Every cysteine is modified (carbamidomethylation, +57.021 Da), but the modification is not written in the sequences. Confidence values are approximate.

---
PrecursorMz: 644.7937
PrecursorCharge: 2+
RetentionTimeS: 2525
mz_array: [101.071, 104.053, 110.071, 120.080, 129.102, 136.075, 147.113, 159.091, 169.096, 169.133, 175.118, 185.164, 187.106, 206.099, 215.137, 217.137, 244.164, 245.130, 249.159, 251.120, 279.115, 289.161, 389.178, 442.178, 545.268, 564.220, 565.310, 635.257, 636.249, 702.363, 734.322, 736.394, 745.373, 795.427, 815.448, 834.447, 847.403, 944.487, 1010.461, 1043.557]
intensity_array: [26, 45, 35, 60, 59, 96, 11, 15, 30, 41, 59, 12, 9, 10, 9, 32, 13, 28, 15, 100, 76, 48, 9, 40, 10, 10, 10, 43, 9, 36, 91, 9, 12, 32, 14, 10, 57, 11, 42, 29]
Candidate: MFYIVACDNR
Estimated confidence: 99%
Modifications: only the fixed ones; Mass error: -0.9 ppm; Intensity explained: 59%; Protein match: Non-secretory ribonuclease (RNASE2, P10153); Protein positions: 132-141
What each peak is: imm. M at 104.053, imm. F at 120.080, imm. Y at 136.075, y1 at 175.118, a2 at 251.120, b2 at 279.115, y2 at 289.161, b3 at 442.178, y4 at 564.220, y5 at 635.257, y6 at 734.322, y7 at 847.403, y8 at 1010.461

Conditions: The biological source of the sample is Homo sapiens. Experimental condition: material: urine; method: MStern blot, Q Exactive, 75 min gradient, DDA. Frag. method: HCD.